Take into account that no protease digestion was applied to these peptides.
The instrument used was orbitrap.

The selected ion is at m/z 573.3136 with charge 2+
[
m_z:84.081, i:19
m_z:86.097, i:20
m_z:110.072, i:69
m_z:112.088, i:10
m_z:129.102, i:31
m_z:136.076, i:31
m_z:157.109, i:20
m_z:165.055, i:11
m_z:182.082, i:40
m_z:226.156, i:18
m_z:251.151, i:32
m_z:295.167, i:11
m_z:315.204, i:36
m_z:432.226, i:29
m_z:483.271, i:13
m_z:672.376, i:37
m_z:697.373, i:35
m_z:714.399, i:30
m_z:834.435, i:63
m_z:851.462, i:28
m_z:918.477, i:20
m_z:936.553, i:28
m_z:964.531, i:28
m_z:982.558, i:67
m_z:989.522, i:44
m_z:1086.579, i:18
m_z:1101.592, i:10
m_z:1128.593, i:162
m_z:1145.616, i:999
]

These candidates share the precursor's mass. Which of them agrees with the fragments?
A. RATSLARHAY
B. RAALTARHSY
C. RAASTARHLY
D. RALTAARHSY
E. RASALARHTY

Answer: C

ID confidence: almost certain, 99%
Annotated peaks: 182.082 y(1) | 295.167 y(2) | 432.226 y(3) | 918.477 y(8) | 989.522 y(9) | 714.399 b(7) | 851.462 b(8) | 964.531 b(9) | 697.373 b(7)-NH3 | 834.435 b(8)-NH3 | 936.553 a(9) | 1145.616 p | 86.097 imm. L/I | 110.072 imm. H | 112.088 imm. R-NH3 | 136.076 imm. Y